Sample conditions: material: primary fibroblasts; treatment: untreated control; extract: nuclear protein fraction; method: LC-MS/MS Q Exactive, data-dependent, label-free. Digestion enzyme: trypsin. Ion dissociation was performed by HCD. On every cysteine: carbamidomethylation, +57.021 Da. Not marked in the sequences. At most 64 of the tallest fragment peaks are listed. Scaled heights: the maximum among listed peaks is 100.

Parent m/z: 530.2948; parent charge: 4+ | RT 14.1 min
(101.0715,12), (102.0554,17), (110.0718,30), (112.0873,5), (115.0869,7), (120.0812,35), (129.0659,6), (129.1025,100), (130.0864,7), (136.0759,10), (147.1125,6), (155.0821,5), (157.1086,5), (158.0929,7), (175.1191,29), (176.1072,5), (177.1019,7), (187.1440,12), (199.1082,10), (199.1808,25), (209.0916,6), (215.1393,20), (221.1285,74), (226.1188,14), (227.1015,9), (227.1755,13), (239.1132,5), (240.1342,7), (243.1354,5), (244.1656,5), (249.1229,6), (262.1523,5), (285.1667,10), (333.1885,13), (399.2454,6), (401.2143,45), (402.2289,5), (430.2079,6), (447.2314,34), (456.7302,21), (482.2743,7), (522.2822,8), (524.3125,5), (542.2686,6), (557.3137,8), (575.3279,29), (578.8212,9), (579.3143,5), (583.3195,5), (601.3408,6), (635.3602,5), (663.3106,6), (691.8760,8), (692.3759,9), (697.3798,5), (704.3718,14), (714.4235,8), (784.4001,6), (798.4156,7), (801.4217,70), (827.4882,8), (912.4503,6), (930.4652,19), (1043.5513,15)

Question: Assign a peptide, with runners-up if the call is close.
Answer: TFKNKETLIIEPEKNASR
Est. probability: 99%

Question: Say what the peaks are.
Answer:
imm. E	102.0554
imm. R-NH3	112.0873
imm. F	120.0812
y1-H2O	157.1086
y1-NH3	158.0929
y1	175.1191
int. TL-CO	187.1440
int. EP-CO	199.1082
int. LI-CO	199.1808
int. EP-H2O	209.0916
int. TL	215.1393
a2	221.1285
int. EP	227.1015
int. LI	227.1755
int. IE	243.1354
b2	249.1229
y2	262.1523
y3	333.1885
y7^2	401.2143
y4-NH3	430.2079
y4	447.2314
y8-H2O^2	456.7302
y9^2	522.2822
y5-H2O	557.3137
y5	575.3279
y10^2	578.8212
b5-H2O	601.3408
y11^2	635.3602
y6	704.3718
y7-NH3	784.4001
y7	801.4217
y8-H2O	912.4503
y8	930.4652
y9	1043.5513